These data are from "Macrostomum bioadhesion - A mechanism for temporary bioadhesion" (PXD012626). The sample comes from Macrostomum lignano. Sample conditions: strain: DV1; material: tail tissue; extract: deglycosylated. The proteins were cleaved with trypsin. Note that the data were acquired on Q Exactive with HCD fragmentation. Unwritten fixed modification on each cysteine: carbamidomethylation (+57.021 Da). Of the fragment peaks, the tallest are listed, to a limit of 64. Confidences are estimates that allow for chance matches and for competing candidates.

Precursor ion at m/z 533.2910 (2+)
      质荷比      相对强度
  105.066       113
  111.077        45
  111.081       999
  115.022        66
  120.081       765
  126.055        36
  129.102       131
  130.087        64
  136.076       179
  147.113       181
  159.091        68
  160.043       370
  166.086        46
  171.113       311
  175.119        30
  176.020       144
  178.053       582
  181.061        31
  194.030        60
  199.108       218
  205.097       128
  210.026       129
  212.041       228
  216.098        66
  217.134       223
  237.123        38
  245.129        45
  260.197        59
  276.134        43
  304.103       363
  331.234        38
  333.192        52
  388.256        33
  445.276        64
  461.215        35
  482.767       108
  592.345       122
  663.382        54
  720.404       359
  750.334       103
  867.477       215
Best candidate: TPFGAFGGALK
Probability correct: 99%
PTMs: none
Chemical formula: C51H76N12O13
Calculated mass: 1064.5655 Da
Error: +1.8 ppm
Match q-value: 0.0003
Residues whose order the peaks leave open: none
Ion assignments: 147.113 = y1 +K | 260.197 = y2 +L | 331.234 = y3 +A | 388.256 = y4 +G | 445.276 = y5 +G | 592.345 = y6 +F | 663.382 = y7 +A | 720.404 = y8 +G | 867.477 = y9 +F | 482.767 = y10++ +P | 199.108 = b2 +TP | 129.102 = y1-H2O | 130.087 = y1-NH3 | 171.113 = a2 | 276.134 = int. FGA | 120.081 = F immonium